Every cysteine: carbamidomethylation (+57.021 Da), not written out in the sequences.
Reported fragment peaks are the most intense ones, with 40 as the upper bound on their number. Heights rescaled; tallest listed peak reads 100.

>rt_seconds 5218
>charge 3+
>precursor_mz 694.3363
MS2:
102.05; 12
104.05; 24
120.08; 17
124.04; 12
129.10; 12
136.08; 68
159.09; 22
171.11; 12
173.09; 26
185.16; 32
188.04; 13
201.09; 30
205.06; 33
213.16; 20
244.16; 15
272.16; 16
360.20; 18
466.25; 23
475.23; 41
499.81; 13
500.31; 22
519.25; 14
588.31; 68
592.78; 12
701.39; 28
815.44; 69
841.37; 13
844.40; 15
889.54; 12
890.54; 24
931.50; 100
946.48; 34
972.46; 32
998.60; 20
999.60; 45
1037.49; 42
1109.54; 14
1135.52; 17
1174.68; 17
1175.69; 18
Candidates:
  AEADKTVEQYMNLIDNAR - 99%
Mods: none | Molecular formula: C87H141N25O32S | Share of listed intensity explained: 46% | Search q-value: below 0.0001 | Measured neutral mass: 2079.987 Da
Fragment ions: 102.05 = Imm-E, 104.05 = Imm-M, 136.08 = Imm-Y, 173.09 = a2, 201.09 = b2, 360.20 = y3, 475.23 = y4, 588.31 = y5, 701.39 = y6, 815.44 = y7, 844.40 = b8, 946.48 = y8, 972.46 = b9, 1109.54 = y9, 1135.52 = b10

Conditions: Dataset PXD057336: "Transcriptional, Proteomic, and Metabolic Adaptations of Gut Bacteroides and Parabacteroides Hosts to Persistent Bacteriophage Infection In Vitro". The digestion used trypsin. The fragmentation method was HCD, and the measurements were made on Orbitrap Exploris 480.